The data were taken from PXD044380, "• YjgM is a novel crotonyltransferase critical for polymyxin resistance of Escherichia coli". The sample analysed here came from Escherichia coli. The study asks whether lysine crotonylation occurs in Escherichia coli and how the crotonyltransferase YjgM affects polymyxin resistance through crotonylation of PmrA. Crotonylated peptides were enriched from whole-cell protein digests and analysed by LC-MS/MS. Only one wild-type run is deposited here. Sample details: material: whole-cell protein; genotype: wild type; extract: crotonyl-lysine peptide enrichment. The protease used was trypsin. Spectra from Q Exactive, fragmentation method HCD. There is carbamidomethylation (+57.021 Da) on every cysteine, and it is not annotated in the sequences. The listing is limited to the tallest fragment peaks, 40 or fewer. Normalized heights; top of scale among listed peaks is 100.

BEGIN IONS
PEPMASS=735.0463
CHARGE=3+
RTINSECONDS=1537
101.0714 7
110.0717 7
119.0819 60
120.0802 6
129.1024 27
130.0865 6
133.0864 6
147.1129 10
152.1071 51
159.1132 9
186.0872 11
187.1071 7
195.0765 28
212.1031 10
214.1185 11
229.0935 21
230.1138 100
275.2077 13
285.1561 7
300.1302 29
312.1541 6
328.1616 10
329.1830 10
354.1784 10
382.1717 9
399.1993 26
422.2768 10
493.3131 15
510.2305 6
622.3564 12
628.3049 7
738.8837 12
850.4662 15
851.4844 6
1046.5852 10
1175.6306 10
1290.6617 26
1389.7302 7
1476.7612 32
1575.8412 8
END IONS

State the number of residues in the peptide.
A total of 19 residues.

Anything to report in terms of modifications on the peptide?
Yes. Modification(s): crotonylation on K12.

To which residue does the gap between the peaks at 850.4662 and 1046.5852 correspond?
The step is 196.1190; lysine (K) with crotonylation has residue mass 196.1212 and matches it.

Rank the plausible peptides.
TQVNNAVSVDEK[Crotonyl]DIEAFKK [near certain, 99%]

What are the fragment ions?
101.0714 immonium Q, 120.0802 immonium F, 129.1024 y(1)-18, 130.0865 y(1)-17, 147.1129 y(1), 159.1132 internal VS-28, 186.0872 internal NA, 187.1071 internal VS, 212.1031 b(2)-18, 214.1185 internal VN, 229.0935 internal NN, 230.1138 b(2), 275.2077 y(2), 285.1561 internal NAV, 300.1302 internal NNA, 312.1541 b(3)-17, 328.1616 internal VNN, 329.1830 b(3), 399.1993 internal VNNA, 422.2768 y(3), 493.3131 y(4), 622.3564 y(5), 628.3049 b(6), 738.8837 y(12)(2+), 850.4662 y(7), 1046.5852 y(8), 1175.6306 y(9), 1290.6617 y(10), 1389.7302 y(11), 1476.7612 y(12), 1575.8412 y(13)

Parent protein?
PTS system mannose-specific EIIAB component (manX, P69799), residues 275 to 293.

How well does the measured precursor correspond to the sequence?
Against the calculated m/z of 735.0462, the error is +0.1 ppm.